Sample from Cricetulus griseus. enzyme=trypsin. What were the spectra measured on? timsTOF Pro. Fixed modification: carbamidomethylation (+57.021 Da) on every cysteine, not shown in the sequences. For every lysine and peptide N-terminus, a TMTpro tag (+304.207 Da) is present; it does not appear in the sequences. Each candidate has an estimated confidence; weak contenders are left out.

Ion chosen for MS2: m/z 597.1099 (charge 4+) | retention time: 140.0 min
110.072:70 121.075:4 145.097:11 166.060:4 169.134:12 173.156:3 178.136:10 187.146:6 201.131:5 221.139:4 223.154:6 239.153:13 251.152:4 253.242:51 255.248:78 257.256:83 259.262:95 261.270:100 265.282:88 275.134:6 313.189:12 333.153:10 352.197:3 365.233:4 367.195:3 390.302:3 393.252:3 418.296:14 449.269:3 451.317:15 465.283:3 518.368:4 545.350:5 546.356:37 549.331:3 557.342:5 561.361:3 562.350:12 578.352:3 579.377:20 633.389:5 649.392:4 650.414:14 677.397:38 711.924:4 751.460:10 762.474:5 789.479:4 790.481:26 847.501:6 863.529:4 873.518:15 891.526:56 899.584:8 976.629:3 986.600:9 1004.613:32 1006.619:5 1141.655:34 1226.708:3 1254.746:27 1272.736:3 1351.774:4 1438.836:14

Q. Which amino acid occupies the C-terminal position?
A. Lysine, i.e. K.

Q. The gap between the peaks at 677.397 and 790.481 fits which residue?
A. The step is 113.084; leucine or isoleucine (L/I) has residue mass 113.084 and matches it.

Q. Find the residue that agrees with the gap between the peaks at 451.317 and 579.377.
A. Delta = 128.060; match: glutamine (Q) (residue mass 128.059).

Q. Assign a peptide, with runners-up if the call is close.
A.
- LQMITIHLPSPVTAQK | 0.99

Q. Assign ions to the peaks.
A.
mz,ion
110.072,imm. H
891.526,b5
677.397,b3
546.356,b2
1141.655,b7
1004.613,b6
1254.746,b8
790.481,b4
579.377,y2
451.317,y1
873.518,b5-H2O
1438.836,b10
650.414,y3
418.296,b1
562.350,y2-NH3
751.460,y4
986.600,b6-H2O
633.389,y3-NH3
789.479,y12-H2O(2+)
863.529,a5
649.392,a3
518.368,a2
465.283,y6-H2O(2+)
390.302,a1
352.197,internal-TIH

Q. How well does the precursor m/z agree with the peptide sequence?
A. Since the calculated m/z is 597.1100, the error works out to -0.2 ppm.

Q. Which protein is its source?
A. Elongation factor 2 (EEF2, P09445), residues 351 to 366 (shared; other genes: 3).

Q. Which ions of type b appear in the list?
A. b1, b2, b3, b4, b5, b6, b7, b8 and b10.

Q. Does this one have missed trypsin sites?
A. Count: 0.